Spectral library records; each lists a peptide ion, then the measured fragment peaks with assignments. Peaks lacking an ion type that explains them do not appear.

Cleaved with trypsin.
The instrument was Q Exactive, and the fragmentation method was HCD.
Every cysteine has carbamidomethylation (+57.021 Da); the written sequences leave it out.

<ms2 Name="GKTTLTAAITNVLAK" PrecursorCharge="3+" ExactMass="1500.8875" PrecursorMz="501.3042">
<mass>129.10 130.09 147.11 186.12 200.14 201.12 218.15 292.67 314.20 315.17 323.20 327.20 331.23 379.74 388.22 406.26 428.25 430.30 483.29 527.32 544.35 584.34 602.35 645.39 655.38 673.39 726.41 744.43 758.48 829.51 900.55</mass>
<intensity>35 10 15 17 26 6 16 4 5 17 4 4 20 6 5 4 13 10 4 4 23 11 8 100 14 22 17 28 38 19 8</intensity>
<annotation>"y1-H2O" "y1-NH3" "y1" "b2" "y2-H2O" "y2-NH3" "y2" "b6-H2O^2+" "y6-H2O^2+" "TNV internal" "y6^2+" "NVL internal" "y3" "y7^2+" "b4" "y8-H2O^2+" "ITNV internal" "y4" "b5-H2O" "y5-NH3" "y5" "b6-H2O" "b6" "y6" "b7-H2O" "b7" "b8-H2O" "b8" "y7" "y8" "y9"</annotation>
</ms2>
Conf.: confident